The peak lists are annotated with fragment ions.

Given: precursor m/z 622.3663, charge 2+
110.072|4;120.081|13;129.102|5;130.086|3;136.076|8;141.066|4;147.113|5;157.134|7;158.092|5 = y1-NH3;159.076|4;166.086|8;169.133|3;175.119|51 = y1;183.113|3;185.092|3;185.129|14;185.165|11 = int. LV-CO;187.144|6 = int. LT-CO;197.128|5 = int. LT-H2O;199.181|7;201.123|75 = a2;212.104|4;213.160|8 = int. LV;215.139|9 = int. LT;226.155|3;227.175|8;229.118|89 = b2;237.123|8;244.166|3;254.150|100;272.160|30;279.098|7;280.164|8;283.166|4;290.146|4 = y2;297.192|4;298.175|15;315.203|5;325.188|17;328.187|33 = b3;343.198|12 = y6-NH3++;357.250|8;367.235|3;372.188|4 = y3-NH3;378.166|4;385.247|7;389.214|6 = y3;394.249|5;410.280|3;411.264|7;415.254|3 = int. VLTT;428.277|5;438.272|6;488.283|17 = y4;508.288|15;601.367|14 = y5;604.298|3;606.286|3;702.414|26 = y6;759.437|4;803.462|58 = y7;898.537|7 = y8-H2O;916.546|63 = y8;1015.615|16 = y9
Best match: DLVLTTIVVDR
Match confidence: 0.55
Alternatives: DLVLTTLVVDR (confidence 0.45)

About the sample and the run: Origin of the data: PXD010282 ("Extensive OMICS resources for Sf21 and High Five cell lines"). The study's record names Spodoptera frugiperda and Trichoplusia ni. Conditions of this sample: strain: Sf21; material: cells; extract: tryptic peptides, high pH reversed-phase prefractionated; method: MaxQuant Andromeda peak list, HCD FTMS. The peptides result from digestion with trypsin. Charge deconvolution was applied to those fragments whose charge was readable.